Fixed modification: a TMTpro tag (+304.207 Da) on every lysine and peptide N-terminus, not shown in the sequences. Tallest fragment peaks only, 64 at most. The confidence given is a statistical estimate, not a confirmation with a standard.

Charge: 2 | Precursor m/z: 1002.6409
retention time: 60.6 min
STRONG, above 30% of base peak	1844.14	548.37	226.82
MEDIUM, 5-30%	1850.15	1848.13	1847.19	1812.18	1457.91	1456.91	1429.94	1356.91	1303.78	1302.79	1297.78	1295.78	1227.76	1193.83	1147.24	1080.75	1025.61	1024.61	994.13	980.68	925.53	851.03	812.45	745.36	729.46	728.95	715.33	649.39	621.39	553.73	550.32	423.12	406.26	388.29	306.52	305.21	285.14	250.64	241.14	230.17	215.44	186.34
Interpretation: TGSVYIVKPK
Certainty: 99%
Monoisotopic mass: 2003.2601 Da; Precursor mass error: +3.6 ppm; Intensity explained: 43%; Backbone bonds with an ion: 7 of 9; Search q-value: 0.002; Observed mass: 2003.267 Da
Assigned peaks: whole tag = 305.21; b1+ = 406.26; y2+ = 548.37; b3+ = 550.32; a4+ = 621.39; b4+ = 649.39; b8++ = 728.95; b8++ M+1 = 729.46; b5+ = 812.45; b6+ = 925.53; y3+ = 980.68; precursor-NH3++ = 994.13; b7+ = 1024.61; b8+ = 1456.91; b8+ M+1 = 1457.91

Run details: The peptides result from digestion with trypsin. The experiment used Orbitrap Fusion Lumos as its mass spectrometer.